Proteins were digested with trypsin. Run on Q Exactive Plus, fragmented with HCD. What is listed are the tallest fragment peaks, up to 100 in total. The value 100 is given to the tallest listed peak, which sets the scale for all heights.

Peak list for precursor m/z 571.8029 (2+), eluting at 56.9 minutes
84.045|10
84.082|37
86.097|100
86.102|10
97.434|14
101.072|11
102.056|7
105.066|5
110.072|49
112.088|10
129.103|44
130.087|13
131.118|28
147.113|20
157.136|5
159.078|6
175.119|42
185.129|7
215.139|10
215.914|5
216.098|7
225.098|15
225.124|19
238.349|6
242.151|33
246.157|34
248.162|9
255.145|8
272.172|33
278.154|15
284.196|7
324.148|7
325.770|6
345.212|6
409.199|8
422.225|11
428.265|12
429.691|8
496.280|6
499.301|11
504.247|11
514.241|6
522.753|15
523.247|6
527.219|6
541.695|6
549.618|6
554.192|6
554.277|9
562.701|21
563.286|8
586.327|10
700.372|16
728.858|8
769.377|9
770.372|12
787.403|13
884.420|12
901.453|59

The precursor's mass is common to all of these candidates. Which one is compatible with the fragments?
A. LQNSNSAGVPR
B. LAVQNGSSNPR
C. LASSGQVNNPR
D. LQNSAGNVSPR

A, that is, LQNSNSAGVPR. The counts of b and y ions that match are 9 for A, 4 for B, 3 for C and 6 for D.

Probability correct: 99%
Annotated peaks: 84.045 (immonium Q-NH3), 86.097 (immonium L/I), 101.072 (immonium Q), 112.088 (immonium R-NH3), 159.078 (internal SA), 175.119 (y1), 216.098 (internal SAG), 225.124 (b2-NH3), 242.151 (b2), 255.145 (y2-NH3), 272.172 (y2), 428.265 (y4), 499.301 (y5), 563.286 (parent-NH3++), 586.327 (y6), 700.372 (y7), 770.372 (y8-NH3), 787.403 (y8), 884.420 (y9-NH3), 901.453 (y9)